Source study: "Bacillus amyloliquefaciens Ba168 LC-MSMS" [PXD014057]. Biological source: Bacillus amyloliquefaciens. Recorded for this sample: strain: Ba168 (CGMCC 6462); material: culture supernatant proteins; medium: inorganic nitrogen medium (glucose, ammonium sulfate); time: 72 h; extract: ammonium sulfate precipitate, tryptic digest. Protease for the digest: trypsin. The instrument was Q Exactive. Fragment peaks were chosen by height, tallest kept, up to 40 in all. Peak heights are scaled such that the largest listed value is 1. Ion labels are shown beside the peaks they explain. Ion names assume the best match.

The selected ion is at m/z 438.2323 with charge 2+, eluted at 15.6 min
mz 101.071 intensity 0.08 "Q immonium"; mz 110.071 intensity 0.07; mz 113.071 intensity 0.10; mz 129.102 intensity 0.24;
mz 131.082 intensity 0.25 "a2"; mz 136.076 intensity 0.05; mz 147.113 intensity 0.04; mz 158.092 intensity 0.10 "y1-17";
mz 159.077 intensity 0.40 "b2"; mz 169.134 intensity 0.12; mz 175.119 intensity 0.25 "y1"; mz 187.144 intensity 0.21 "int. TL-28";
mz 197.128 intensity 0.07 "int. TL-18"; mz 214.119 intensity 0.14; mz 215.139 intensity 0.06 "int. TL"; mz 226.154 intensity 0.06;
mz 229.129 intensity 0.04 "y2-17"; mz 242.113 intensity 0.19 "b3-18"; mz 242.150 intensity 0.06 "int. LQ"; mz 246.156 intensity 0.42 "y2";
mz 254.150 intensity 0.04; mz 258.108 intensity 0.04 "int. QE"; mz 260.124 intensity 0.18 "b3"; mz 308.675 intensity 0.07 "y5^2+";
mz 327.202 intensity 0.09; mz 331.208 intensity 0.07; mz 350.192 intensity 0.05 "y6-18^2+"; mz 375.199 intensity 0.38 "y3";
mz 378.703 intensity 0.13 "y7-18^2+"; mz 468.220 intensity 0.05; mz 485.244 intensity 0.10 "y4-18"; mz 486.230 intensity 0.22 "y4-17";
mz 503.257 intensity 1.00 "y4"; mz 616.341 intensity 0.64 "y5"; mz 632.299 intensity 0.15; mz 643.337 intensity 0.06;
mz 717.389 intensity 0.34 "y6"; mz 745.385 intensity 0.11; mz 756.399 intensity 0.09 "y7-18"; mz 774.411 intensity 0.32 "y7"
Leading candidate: TGTLQEAR - 99%
Mods: none; Theoretical neutral mass: 874.4508 Da; Share of listed intensity explained: 80%; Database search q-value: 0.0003; Protein match: Small ribosomal subunit protein bS21 (rpsU, A0A9Q5P3S5); Observed mass: 874.450 Da; Order not shown by the fragments: none